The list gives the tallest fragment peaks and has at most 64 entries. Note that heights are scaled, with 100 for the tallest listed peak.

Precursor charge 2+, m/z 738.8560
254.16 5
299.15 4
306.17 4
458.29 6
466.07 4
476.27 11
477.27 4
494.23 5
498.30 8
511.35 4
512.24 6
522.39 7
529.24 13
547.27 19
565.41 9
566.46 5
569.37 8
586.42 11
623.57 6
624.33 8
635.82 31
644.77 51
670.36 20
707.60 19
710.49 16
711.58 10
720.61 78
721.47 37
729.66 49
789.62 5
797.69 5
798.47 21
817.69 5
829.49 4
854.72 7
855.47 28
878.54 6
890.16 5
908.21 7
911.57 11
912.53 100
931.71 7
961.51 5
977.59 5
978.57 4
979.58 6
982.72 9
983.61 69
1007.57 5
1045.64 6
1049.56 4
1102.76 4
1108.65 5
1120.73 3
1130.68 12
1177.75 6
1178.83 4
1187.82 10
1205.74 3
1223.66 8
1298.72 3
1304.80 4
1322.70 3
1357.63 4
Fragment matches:
- y10, 912.53
- y11, 983.61
- y14++, 644.77
- p-H2O++, 729.66
- y9, 855.47
- y8, 798.47
- y6, 670.36
- b6-H2O, 547.27
- y12, 1130.68
- b5-H2O, 476.27
- y13, 1187.82
- b6, 565.41
- y4, 498.30
- b14, 1223.66
- y5, 569.37
- b12, 979.58
- y2, 254.16
- b13, 1108.65
- b12-H2O, 961.51
- b5, 494.23
- b15-H2O, 1304.80
- b14-H2O, 1205.74
- b15, 1322.70
Peptide call: TSTGFAGGGATAEDVK[Label:13C(6)15N(2)], probability 99%
PTMs: a heavy SILAC label on K16
Chemical formula: C55[13C]6H97N15[15N]2O25
Calculated mass: 1475.6984 Da
Precursor mass error: -0.6 ppm
Intensity explained: 54%
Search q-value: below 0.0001

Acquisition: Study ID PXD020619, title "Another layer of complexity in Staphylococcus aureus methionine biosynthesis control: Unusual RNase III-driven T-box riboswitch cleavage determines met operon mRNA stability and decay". Taxonomy: Staphylococcus aureus subsp. aureus str. Newman. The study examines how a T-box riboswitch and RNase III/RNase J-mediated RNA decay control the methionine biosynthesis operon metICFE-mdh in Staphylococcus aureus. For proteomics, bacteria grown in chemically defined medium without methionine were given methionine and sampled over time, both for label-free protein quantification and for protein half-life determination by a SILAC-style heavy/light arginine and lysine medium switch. Conditions of this sample: strain: Newman; material: cells; medium: chemically defined medium without methionine; treatment: methionine addition after methionine deprivation; dose: 10 mM methionine. The proteins underwent trypsin digestion. Fragment tolerance: 0.5 m/z.